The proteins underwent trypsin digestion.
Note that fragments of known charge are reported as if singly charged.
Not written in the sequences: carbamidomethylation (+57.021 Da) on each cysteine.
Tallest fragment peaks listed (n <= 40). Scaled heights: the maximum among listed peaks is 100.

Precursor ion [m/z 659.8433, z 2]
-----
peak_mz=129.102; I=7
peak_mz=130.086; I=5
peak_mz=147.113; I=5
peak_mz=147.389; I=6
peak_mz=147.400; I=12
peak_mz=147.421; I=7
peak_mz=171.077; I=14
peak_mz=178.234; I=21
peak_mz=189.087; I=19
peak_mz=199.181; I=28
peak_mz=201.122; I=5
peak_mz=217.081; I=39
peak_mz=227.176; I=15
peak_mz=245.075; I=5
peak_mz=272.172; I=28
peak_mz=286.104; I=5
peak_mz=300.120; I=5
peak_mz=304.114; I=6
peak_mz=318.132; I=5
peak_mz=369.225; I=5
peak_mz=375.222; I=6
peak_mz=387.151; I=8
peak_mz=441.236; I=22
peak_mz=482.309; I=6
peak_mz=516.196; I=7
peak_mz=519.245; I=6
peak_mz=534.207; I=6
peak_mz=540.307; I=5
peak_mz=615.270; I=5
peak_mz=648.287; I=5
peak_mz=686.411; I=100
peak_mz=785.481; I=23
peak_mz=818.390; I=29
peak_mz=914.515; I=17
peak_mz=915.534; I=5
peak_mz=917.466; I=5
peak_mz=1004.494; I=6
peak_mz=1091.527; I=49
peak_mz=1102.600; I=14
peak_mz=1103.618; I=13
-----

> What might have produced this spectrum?
TDSTEVPTIEVK
Match confidence: high, 99%
Alternative assignments: none close

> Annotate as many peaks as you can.
y1: 147.113
y3: 375.222
y6: 686.411
y7: 785.481
y8: 914.515
y10: 1102.600
b2: 217.081
b3: 304.114
b5: 534.207
y1-H2O: 129.102
y1-NH3: 130.086
b3-H2O: 286.104
b4-H2O: 387.151
b5-H2O: 516.196
b6-H2O: 615.270
a2: 189.087
int STE-H2O: 300.120
int STE: 318.132
int PTIE: 441.236
int PTIEV: 540.307

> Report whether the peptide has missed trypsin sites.
Count: 0.

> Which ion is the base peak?
It is y6 at m/z 686.411: the last 6 residues (PTIEVK), charge 1+.